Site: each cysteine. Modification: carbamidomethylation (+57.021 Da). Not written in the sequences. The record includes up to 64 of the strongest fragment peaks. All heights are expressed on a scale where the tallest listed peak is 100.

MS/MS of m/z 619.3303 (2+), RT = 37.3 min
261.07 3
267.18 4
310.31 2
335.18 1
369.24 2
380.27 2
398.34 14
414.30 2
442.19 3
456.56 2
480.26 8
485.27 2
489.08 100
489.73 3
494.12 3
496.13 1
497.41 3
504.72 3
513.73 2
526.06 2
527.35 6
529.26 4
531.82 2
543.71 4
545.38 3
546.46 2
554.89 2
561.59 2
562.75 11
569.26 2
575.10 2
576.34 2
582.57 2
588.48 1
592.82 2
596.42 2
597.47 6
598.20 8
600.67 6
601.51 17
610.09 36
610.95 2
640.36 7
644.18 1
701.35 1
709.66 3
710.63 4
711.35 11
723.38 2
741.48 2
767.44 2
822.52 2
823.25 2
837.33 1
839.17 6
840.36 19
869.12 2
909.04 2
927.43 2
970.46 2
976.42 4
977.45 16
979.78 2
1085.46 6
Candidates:
1. IFHELTQTDK(+6.02): almost certain, 99%
Precursor error: +1.2 ppm; Backbone bonds with an ion: 9 of 9; From protein: C-1-tetrahydrofolate synthase, cytoplasmic (Mthfd1, Q922D8); Protein's organism: Mus musculus; Neutral mass: 1236.646 Da
Interpreted peaks: 261.07 [b2], 369.24 [y3], 398.34 [b3], 489.08 [y8^2], 527.35 [b4], 562.75 [y9^2], 598.20 [y5], 610.09 [precursor-H2O^2], 640.36 [b5], 711.35 [y6], 723.38 [b6-H2O], 741.48 [b6], 840.36 [y7], 970.46 [b8], 977.45 [y8], 1085.46 [b9]

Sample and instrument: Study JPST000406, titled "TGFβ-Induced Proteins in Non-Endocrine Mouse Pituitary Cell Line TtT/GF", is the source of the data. The sample was obtained from Mus musculus. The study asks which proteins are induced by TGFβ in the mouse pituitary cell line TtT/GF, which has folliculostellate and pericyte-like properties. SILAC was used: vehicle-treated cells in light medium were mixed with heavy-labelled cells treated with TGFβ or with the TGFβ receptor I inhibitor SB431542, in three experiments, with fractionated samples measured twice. Sample conditions: strain: TtT/GF; material: cultured cells; silac mix: vehicle (light) and SB431542 TGFβ receptor I inhibitor (heavy); fraction: fraction 8. The digesting enzyme was trypsin. Data acquired on LTQ Orbitrap. Fragment tolerance: 0.5 m/z.